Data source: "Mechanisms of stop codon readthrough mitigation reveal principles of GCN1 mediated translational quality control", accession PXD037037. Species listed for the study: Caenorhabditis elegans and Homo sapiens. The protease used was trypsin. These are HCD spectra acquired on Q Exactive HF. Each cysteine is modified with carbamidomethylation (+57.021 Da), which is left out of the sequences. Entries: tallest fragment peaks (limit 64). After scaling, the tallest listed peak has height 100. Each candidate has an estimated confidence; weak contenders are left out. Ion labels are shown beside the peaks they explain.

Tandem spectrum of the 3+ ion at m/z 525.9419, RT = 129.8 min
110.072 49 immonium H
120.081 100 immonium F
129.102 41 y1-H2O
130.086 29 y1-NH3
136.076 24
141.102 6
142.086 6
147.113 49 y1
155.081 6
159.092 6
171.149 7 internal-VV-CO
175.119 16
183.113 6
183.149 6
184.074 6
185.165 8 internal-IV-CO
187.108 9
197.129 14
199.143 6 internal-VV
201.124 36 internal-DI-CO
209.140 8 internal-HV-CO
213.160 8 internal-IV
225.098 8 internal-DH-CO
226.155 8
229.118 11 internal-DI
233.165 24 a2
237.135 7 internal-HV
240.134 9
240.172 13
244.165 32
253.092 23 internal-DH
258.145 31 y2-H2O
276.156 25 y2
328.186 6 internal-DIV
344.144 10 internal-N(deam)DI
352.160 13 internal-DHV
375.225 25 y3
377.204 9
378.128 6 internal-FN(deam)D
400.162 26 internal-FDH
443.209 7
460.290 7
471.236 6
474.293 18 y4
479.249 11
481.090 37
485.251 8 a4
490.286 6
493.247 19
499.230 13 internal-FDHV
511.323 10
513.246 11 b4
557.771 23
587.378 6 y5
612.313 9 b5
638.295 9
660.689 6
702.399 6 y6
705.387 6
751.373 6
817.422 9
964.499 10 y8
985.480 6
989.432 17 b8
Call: LFDHVFN(deam)DIVVEK
Confidence: firm
PTMs: deamidation on N7 | Formula: C74H110N16O22 | Mass error: +3.7 ppm | Bonds covered: 8 of 12 | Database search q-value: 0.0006 | Protein match: Dolichyl-diphosphooligosaccharide--protein glycosyltransferase subunit 1 (ribo-1, Q9GZH4) | Neutral mass: 1574.804 Da